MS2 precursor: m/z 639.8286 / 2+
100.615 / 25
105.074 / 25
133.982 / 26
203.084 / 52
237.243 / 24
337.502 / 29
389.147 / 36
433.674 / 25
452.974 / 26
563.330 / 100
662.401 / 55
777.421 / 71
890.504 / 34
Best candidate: VCADLDVPYKR [0.99]
Modifications: none | Monoisotopic mass: 1277.6438 Da | Error: -0.9 ppm | Matched intensity: 66% | Cleavages seen: 5 of 10 | Protein's organism: Eubacterium maltosivorans
Identified fragments: b2 (203.08); b4 (389.15); y4 (563.33); y5 (662.40); y6 (777.42); y7 (890.50)

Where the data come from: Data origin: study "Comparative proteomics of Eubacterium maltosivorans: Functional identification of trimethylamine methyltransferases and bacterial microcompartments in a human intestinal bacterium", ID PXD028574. Sample organism: Eubacterium maltosivorans. Conditions of this sample: material: cells; medium: basal medium with 2.5 g/L peptone and 2.5 g/L yeast extract; time: late exponential phase. Digestion was done with trypsin. Peptides were fragmented with HCD and the spectra were recorded on Orbitrap Exploris 480.